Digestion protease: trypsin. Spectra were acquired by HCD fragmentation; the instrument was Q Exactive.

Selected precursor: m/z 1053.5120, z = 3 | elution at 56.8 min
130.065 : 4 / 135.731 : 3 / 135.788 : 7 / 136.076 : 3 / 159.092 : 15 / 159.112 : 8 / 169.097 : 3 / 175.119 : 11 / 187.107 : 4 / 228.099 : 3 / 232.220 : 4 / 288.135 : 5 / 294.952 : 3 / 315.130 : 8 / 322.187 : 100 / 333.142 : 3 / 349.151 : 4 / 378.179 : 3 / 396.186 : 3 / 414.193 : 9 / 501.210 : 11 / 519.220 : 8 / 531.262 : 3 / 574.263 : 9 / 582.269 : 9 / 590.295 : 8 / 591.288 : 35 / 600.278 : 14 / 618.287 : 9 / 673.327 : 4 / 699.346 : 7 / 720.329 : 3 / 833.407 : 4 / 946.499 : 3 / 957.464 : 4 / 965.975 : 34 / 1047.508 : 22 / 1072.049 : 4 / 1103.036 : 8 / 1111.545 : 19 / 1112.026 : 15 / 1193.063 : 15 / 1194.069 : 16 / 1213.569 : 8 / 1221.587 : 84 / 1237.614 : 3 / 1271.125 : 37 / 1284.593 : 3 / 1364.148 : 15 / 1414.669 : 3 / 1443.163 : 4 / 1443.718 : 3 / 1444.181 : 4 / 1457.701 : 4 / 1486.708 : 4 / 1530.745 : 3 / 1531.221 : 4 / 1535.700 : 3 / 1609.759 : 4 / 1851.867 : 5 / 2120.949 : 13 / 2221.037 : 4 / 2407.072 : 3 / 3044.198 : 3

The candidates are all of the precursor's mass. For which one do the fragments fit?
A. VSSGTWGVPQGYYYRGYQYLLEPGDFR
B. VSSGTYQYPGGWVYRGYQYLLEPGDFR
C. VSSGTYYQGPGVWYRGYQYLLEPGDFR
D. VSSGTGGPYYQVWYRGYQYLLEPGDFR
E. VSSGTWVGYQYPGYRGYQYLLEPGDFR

Select E (VSSGTWVGYQYPGYRGYQYLLEPGDFR). Ion types: b and y; matched: 17 for A, 14 for B, 14 for C, 14 for D and 20 for E.

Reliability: 99%
Labelled peaks: 136.076 Y immonium, 159.092 W immonium, 159.112 a2, 169.097 b2-H2O, 175.119 y1, 187.107 b2, 288.135 int. TW, 322.187 y2, 333.142 int. SSGT, 349.151 int. GYQ, 414.193 b5-H2O, 574.263 y5-NH3, 590.295 a6, 591.288 y5, 600.278 b6-H2O, 618.287 b6, 699.346 b7-H2O, 720.329 y6, 833.407 y7, 946.499 y8, 957.464 y16-NH3++, 965.975 y16++, 1047.508 y17++, 1103.036 y18-NH3++, 1111.545 y18++, 1193.063 y19++, 1221.587 y20++, 1237.614 y10, 1271.125 y21++, 1284.593 b22++, 1364.148 y22++, 1414.669 y23++, 1457.701 y12, 1486.708 y25++